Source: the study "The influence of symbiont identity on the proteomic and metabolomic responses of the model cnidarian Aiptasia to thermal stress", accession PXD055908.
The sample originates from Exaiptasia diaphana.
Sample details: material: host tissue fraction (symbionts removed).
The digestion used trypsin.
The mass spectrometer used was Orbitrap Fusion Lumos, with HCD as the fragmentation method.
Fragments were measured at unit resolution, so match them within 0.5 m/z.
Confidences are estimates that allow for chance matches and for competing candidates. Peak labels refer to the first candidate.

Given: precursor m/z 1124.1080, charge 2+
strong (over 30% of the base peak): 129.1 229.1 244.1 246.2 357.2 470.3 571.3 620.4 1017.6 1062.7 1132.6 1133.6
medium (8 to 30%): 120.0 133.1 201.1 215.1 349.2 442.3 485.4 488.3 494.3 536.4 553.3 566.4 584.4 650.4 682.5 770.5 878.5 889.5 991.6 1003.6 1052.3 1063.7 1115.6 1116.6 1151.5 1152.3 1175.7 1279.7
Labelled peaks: 536.4 y4, 650.4 y5, 878.5 y7, 991.6 y8, 1062.7 y9, 1175.7 y10, 485.4 b4, 584.4 b5, 129.1 y1-H2O, 566.4 b5-H2O, 215.1 a2, 1063.7 y9 M+1
Shortlist: {"ELKNVC[Carbamidomethyl]NDVLALLDNYLIK": 0.90}
Mods: carbamidomethylation on C6; Monoisotopic mass: 2246.1981 Da; Matched intensity: 25%; Bond coverage: 8 of 18; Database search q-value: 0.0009; Order not fixed by the main ion series: E1-N4, C6-V9, L13-D14, Y16-K19